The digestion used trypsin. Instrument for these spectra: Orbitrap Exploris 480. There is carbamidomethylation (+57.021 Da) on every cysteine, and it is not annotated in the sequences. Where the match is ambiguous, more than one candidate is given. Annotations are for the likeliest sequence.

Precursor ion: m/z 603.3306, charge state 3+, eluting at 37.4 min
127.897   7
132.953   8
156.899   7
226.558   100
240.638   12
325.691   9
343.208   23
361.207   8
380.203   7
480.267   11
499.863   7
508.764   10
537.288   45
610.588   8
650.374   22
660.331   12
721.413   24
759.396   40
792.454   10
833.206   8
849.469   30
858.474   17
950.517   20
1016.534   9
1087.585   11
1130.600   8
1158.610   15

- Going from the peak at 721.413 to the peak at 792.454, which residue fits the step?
  Subtraction gives 71.041, which matches the residue mass of alanine (A) (71.037).

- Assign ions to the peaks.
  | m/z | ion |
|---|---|
| 240.638 | y4(2+) |
| 325.691 | y6(2+) |
| 343.208 | y3 |
| 361.207 | y7(2+) |
| 380.203 | b7(2+) |
| 480.267 | y4 |
| 537.288 | y5 |
| 650.374 | y6 |
| 660.331 | b6 |
| 721.413 | y7 |
| 759.396 | b7 |
| 792.454 | y8 |
| 849.469 | y9 |
| 858.474 | b8 |
| 950.517 | y10 |
| 1016.534 | b10 |
| 1087.585 | b11 |
| 1158.610 | b12 |

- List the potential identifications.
  SSIRDTVVTGAALGHPAR
Assignment confidence: 99%

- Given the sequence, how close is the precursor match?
  0.0 ppm, based on a calculated m/z of 603.3306.

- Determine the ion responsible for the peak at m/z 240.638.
  The ion observed at m/z 240.638 is y4(2+). It represents the last 4 residues (HPAR), charge 2+.

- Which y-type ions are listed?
  y3, y4, y5, y6, y7, y8, y9 and y10.